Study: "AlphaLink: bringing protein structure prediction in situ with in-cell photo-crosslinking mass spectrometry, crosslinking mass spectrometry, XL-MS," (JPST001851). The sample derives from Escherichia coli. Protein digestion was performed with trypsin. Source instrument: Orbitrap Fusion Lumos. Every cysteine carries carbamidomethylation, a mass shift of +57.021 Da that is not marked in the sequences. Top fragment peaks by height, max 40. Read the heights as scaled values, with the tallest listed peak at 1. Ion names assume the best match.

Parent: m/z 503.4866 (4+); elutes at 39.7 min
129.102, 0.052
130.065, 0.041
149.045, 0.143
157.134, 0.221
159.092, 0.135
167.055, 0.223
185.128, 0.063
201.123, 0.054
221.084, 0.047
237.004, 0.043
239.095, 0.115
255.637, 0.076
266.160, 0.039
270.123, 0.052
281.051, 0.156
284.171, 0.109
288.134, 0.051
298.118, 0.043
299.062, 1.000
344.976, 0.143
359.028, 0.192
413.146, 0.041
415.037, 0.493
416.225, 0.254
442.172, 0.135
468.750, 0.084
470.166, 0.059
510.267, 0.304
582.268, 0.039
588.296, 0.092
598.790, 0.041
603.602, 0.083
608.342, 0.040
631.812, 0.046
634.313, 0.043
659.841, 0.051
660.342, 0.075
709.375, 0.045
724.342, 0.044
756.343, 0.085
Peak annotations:
416.225,y4
598.790,y10²⁺
634.313,y11²⁺
756.343,y13²⁺
185.128,b2
724.342,y13-CH4SO²⁺
157.134,a2
159.092,Imm-W
Peptide matches:
  AIEWDEAFKKM[Oxidation]DDPSGR, fairly high
PTMs: oxidation on M11; Molecular formula: C87H131N23O30S; Calculated monoisotopic mass: 2009.9153 Da; Precursor error: +1.0 ppm; Matched intensity: 18%; Protein match: Asparagine synthetase B [glutamine-hydrolyzing] (asnB, P22106); Organism: Escherichia coli; Residues the ladder does not order: A1-I2, E3-W4, D5-E6, F8-D13, P14-R17